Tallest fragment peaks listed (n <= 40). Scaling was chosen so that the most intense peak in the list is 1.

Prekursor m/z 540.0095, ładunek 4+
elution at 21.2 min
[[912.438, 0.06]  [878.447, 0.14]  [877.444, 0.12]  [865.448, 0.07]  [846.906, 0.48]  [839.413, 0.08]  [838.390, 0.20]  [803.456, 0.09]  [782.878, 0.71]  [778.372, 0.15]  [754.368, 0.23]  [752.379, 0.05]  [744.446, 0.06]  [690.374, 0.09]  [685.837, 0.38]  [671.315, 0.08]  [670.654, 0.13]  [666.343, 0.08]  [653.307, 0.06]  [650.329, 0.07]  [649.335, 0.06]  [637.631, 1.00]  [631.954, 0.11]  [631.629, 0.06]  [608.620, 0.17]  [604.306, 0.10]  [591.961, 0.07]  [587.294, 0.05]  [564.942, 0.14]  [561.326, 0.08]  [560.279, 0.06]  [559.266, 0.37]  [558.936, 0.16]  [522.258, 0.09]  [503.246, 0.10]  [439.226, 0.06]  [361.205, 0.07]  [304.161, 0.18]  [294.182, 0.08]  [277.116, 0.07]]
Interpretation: FVSMQGHYNLVYREEER - 99%
Mods: none; Chemical formula: C95H141N27O29S; Calculated mass: 2156.0109 Da; Error: -0.9 ppm; Cleavages seen: 9 of 16; Observed mass: 2156.009 Da
Fragment assignments: 637.631 (y15+++); 782.878 (y12++); 846.906 (y13++); 685.837 (y10++); 754.368 (y11++); 838.390 (y13-NH3++); 304.161 (y2); 608.620 (y14+++); 564.942 (y13+++); 670.654 (y16+++); 604.306 (y9++); 503.246 (y11+++); 522.258 (y12+++)

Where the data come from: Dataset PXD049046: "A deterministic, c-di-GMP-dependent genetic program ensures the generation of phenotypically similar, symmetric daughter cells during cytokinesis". Species of origin: Myxococcus xanthus. Cells with biotin 100 µM and cephalexin 35 µg/ml for 4 h; RIPA lysis, streptavidin bead enrichment, on-bead trypsin digest, C18 desalting; nanoLC C18 40 min gradient, Orbitrap Exploris 480, data-dependent acquisition. Experimental condition: material: cells; treatment: biotin 100 µM and cephalexin 35 µg/ml; time: 4 h; medium: 1% CTT liquid medium; extract: streptavidin enrichment of biotinylated proteins, on-bead tryptic digest. The peptides result from digestion with trypsin. Which instrument and fragmentation? Orbitrap Exploris 480 and HCD.